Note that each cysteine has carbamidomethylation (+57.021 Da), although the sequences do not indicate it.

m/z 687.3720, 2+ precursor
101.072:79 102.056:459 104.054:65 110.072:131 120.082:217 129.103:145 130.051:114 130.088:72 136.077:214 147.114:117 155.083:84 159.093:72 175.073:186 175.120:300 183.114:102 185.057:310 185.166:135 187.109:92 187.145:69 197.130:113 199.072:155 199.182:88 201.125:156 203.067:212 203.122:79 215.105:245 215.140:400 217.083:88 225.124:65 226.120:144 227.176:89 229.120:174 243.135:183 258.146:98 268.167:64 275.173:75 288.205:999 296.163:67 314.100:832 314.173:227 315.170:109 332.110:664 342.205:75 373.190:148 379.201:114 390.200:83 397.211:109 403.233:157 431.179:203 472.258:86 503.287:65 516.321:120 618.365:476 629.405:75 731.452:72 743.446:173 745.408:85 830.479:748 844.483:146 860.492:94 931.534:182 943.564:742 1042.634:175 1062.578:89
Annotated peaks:
175.120,y1 +R
288.205,y2 +I
403.233,y3 +D
516.321,y4 +I
629.405,y5 +L
743.446,y6 +N
830.479,y7 +S
943.564,y8 +L
1042.634,y9 +V
203.067,b2 +DS
332.110,b3 +E
431.179,b4 +V
185.057,b2-H2O
314.100,b3-H2O
175.073,a2
183.114,internal-LS-H2O
199.072,internal-SE-H2O
199.182,internal-LI-CO
201.125,internal-LS
217.083,internal-SE
227.176,internal-LI
229.120,internal-EV
315.170,internal-LSN
342.205,internal-EVL
102.056,imm E
Proposed sequence: DSEVLSNLIDIR
Chance of being right: 99%
Modifications: none; Chemical formula: C58H100N16O22; Theoretical neutral mass: 1372.7198 Da; Explained intensity: 59%; Protein: Nucleosome assembly protein 1 (NAP1, Q5AAI8); Residues: 209-220; Taxon: Candida albicans; Precursor neutral mass: 1372.729 Da
Looks chimeric with: ELATIVEIIDQK (2+), giving y1 147.114, b2 243.135, y2 275.173, b3 314.173, y3 390.200, y4 503.287, y7 844.483

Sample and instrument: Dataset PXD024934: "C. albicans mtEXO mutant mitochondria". Sample organism: Candida albicans. Sample details: material: isolated mitochondria; extract: FASP trypsin digest. Proteins were cut into peptides with trypsin. Spectra were recorded on LTQ Orbitrap Elite using HCD fragmentation.